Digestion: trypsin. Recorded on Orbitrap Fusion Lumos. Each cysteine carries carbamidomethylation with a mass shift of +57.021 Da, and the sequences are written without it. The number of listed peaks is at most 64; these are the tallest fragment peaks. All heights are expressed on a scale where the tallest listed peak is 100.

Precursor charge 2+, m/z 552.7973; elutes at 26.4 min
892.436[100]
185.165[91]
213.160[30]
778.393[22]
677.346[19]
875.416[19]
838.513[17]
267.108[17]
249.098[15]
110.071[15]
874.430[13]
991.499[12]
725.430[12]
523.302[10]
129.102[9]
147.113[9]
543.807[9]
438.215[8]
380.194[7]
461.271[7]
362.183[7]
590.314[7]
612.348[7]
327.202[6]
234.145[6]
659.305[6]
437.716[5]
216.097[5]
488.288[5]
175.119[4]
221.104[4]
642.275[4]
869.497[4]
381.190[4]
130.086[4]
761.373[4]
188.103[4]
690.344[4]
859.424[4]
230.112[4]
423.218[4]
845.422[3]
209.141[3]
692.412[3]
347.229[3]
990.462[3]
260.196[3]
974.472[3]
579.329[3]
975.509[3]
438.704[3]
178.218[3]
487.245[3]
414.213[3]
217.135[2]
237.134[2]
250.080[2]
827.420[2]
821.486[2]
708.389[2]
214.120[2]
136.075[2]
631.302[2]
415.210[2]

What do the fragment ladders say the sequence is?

The uncharged mass of the precursor at m/z 552.7973 (2+) is 1103.580 Da.

y series | from C-terminus | start H2O + H+ (19.018):
y1 147.113: +128.095 = K
y2 234.145: +87.032 = S
y3 347.229: +113.084 = L/I
y4 461.271: +114.042 = N
y5 590.314: +129.043 = E
y6 677.346: +87.032 = S
y7 778.393: +101.047 = T
y8 892.436: +114.043 = N
y9 991.499: +99.063 = V
Whole peptide (MH+) minus the last y ion: 113.09 = L/I

Here is the b series, read from the N-terminus and starting from a proton (1.007):
b2 213.160: +212.153 = possibly L/I + V
b3 327.202: +114.042 = N

LVNTSENLSK matches; calculated mass 1103.582 Da. The mass differences alone cannot distinguish L from I.

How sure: 99%
Peak labels: 129.10 [y1-H2O]; 130.09 [y1-NH3]; 147.11 [y1]; 185.17 [a2]; 188.10 [int. NT-CO]; 213.16 [b2]; 214.12 [int. VN]; 216.10 [int. NT]; 234.15 [y2]; 327.20 [b3]; 347.23 [y3]; 381.19 [y7-NH3^2]; 437.72 [y8-H2O^2]; 461.27 [y4]; 487.25 [y9-H2O^2]; 590.31 [y5]; 677.35 [y6]; 761.37 [y7-NH3]; 778.39 [y7]; 874.43 [y8-H2O]; 875.42 [y8-NH3]; 892.44 [y8]; 974.47 [y9-NH3]; 991.50 [y9]